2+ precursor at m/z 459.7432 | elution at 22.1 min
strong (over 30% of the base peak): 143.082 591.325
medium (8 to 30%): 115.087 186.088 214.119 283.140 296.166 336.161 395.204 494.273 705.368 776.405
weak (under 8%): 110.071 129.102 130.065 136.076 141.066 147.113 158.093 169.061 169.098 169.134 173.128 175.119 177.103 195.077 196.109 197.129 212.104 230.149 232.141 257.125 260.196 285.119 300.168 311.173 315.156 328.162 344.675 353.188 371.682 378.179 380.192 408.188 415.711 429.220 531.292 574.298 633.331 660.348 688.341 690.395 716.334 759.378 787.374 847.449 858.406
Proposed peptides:
1. AAANPVYGR | very high
Calculated monoisotopic mass: 917.4719 Da | Precursor mass error: -0.1 ppm | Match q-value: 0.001 | Protein match: DNA replication licensing factor MCM3 (MCM3, P25205) | Protein positions: 450-458 | Precursor neutral mass: 917.472 Da | Cleavage: one end was not made by the enzyme
Peak annotations: 115.087: a2 | 136.076: immonium Y | 143.082: b2 | 158.093: y1-NH3 | 169.134: PV-CO internal | 175.119: y1 | 186.088: AN internal | 196.109: b3-H2O | 197.129: PV internal | 212.104: NP internal | 214.119: b3 | 232.141: y2 | 257.125: AAN internal | 283.140: ANP internal | 296.166: y5++ | 300.168: a4 | 311.173: NPV internal | 328.162: b4 | 344.675: y6-NH3++ | 353.188: y6++ | 378.179: y3-NH3 | 380.192: y7-NH3++ | 395.204: y3 | 408.188: b5-NH3 | 415.711: y8-NH3++ | 494.273: y4 | 574.298: y5-NH3 | 591.325: y5 | 688.341: y6-NH3 | 705.368: y6 | 759.378: y7-NH3 | 776.405: y7 | 847.449: y8

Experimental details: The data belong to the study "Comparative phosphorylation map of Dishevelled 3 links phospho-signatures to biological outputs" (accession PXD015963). Organism of origin: Homo sapiens. Sample conditions: strain: HEK293T; material: cells, anti-FLAG immunoprecipitate (DVL3 gel band); genotype: FLAG-DVL3 overexpression; treatment: RIPK4 co-expression; extract: unenriched digest. Protein digestion was performed with trypsin. Instrument: LTQ Orbitrap Elite, HCD.